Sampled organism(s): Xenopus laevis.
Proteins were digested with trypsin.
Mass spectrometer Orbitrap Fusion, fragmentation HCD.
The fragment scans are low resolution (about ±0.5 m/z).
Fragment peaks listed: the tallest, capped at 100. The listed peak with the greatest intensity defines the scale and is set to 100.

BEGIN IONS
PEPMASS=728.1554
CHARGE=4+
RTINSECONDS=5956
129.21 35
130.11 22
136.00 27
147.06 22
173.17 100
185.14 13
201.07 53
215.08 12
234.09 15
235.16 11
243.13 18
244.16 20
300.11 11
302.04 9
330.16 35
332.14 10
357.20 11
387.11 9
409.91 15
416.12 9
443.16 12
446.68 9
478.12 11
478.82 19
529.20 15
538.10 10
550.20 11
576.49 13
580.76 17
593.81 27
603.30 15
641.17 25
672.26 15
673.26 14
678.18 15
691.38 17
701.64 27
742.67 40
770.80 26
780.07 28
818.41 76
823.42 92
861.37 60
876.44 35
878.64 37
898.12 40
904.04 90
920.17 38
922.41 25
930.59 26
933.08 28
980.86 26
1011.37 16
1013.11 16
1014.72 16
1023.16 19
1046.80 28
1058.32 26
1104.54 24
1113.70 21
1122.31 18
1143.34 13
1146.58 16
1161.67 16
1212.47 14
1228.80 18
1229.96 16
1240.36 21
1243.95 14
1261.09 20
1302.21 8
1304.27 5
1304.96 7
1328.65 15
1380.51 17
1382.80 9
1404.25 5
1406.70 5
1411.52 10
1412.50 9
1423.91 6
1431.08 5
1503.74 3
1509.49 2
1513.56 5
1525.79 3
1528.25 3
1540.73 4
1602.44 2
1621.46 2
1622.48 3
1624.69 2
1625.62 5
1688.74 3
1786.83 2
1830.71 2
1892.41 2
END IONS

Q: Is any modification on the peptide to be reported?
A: Nope.

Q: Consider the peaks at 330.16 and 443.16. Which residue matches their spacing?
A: Measured gap 113.00 versus residue mass 113.08: a match to leucine or isoleucine (L/I).

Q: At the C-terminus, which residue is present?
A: K, lysine.

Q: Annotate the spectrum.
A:
y1 +K	147.06
y3 +GQ	332.14
y7	818.41
y7++	409.91
y12++	678.18
y16++	922.41
y19+++ +LRL	742.67
y21+++ +EL	823.42
y23+++ +EL	904.04
b2 +SL	201.07
b3 +E	330.16
b4 +L	443.16
b18++	1046.80
y1-H2O	129.21
a2	173.17
a3	302.04
b8++ or y8++	478.12
imm(Y)	136.00

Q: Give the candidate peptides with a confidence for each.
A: SLELELLRLEKETADITHPLYLGQK
Chance of being right: 0.98

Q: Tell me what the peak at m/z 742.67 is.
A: The peak at m/z 742.67 belongs to y19+++, i.e. the last 19 residues (LRLEKETADITHPLYLGQK), charge 3+.

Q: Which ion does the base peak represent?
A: m/z 173.17 is identified as a2, representing the first 2 residues (SL), charge 1+, minus CO.